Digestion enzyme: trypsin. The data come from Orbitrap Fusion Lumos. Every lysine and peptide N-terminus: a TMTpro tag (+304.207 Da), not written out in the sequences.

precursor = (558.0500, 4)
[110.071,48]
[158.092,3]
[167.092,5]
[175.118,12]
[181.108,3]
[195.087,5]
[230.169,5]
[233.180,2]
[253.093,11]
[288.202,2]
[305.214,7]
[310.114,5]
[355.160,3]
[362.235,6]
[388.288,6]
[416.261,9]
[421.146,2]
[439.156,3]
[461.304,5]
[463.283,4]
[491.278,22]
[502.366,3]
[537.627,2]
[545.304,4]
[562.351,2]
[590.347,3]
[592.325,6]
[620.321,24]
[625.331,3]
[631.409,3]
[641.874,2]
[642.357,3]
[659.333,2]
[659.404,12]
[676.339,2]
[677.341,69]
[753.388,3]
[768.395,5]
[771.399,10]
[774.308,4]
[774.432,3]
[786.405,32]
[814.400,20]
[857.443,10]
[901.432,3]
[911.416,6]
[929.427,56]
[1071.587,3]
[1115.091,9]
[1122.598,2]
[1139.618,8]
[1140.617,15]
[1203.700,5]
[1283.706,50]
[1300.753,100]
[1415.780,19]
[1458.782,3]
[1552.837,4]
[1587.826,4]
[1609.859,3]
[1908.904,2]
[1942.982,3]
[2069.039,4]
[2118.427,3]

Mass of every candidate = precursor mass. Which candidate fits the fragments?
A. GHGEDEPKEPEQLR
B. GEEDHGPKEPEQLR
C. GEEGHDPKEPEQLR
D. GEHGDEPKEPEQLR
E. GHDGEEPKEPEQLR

Select C (GEEGHDPKEPEQLR).

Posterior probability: 99%
Peak annotations: {"y8": 1300.753, "b4": 677.341, "b6": 929.427, "imm(H)": 110.071, "a5": 786.405, "b3": 620.321, "b2": 491.278, "b5": 814.400, "y9": 1415.780, "y1": 175.118, "int PKE": 659.404, "int HD": 253.093, "y6": 771.399, "y3": 416.261, "precursor(2+)": 1115.091, "whole tag": 305.214, "b6-18": 911.416, "a3": 592.325, "b1": 362.235, "int GHD": 310.114, "int GH-28": 167.092, "y7": 1203.700, "int GH": 195.087, "a2": 463.283, "y4": 545.304, "y10": 1552.837, "b9": 1587.826, "int PEQ": 355.160, "int EGHD": 439.156, "y5-17": 625.331, "int DPKE": 774.432, "b8": 1458.782, "y6-18": 753.388, "a6": 901.432, "y1-17": 158.092, "y5": 642.357, "y11": 1609.859, "b4-18": 659.333, "y8-18(2+)": 641.874, "y2": 288.202, "int KE": 562.351}